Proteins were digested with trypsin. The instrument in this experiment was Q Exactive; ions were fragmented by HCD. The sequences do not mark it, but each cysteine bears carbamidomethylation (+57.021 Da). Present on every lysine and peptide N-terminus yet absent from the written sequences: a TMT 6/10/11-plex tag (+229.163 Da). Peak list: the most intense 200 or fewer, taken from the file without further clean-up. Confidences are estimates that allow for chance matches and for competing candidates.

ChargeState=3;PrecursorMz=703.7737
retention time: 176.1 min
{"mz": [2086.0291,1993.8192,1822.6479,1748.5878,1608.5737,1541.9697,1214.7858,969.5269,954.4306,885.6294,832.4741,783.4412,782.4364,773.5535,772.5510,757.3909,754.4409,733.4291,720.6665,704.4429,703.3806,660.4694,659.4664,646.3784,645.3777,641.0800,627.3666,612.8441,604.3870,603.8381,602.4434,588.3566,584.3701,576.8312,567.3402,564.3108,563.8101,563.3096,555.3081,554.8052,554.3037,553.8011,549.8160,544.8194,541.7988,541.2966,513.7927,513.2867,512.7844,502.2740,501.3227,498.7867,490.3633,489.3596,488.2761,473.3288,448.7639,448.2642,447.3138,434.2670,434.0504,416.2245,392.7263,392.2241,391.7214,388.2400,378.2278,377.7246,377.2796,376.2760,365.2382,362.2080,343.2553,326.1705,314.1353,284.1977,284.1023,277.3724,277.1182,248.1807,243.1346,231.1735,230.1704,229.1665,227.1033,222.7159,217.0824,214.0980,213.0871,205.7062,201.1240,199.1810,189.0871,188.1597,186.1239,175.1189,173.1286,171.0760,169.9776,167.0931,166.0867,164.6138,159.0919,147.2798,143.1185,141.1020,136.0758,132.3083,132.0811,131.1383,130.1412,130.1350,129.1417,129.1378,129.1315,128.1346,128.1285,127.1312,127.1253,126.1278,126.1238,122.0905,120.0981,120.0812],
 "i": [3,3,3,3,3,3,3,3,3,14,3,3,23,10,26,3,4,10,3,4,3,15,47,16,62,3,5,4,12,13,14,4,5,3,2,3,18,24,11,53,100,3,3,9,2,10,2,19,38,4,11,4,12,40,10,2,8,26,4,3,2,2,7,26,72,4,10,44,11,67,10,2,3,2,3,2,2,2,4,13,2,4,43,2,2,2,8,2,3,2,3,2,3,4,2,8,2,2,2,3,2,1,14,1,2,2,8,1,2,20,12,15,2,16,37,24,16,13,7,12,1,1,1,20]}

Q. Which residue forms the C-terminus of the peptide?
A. Lysine, i.e. K.

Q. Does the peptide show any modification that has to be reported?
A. No, none to report.

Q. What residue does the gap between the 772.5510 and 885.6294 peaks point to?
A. The residue mass of leucine or isoleucine (L/I) is 113.0841, which matches the gap of 113.0784.

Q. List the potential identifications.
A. SALSGHLETVILGLLK
Confidence in the match: 0.99

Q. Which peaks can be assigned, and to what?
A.
126.1238  reporter ion
126.1278  reporter ion
127.1253  reporter ion
127.1312  reporter ion
128.1285  reporter ion
128.1346  reporter ion
129.1315  reporter ion
129.1378  reporter ion
129.1417  reporter ion
130.1350  reporter ion
130.1412  reporter ion
131.1383  reporter ion
173.1286  LS-CO internal
201.1240  LS internal
230.1704  tag ion
231.1735  tag ion M+1
243.1346  LE internal
284.1977  ILG internal
376.2760  y1
377.2796  y1 M+1
388.2400  b2
391.7214  b6^2+
392.2241  b6^2+ M+1
392.7263  b6^2+ M+2
448.2642  b7^2+
448.7639  b7^2+ M+1
473.3288  a3
489.3596  y2
490.3633  y2 M+1
501.3227  b3
512.7844  b8^2+
513.2867  b8^2+ M+1
513.7927  b8^2+ M+2
554.3037  b9-H2O^2+
554.8052  b9-H2O^2+ M+1
555.3081  b9-H2O^2+ M+2
563.3096  b9^2+
563.8101  b9^2+ M+1
564.3108  b9^2+ M+2
588.3566  b4
602.4434  y3
603.8381  b10-H2O^2+
612.8441  b10^2+
627.3666  b5-H2O
645.3777  b5
646.3784  b5 M+1
659.4664  y4
660.4694  y4 M+1
754.4409  b13^2+
772.5510  y5
773.5535  y5 M+1
782.4364  b6
783.4412  b6 M+1
885.6294  y6
1214.7858  y9

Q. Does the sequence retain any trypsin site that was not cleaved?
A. Zero missed sites.

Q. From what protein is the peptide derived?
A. Annexin A2 (ANXA2, P07355), residues 89 to 104; the same sequence is also encoded elsewhere (other genes: 1).

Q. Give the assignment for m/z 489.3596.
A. m/z 489.3596 is due to y2, that is, the last 2 residues (LK), charge 1+.

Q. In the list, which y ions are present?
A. y1, y2, y3, y4, y5, y6 and y9.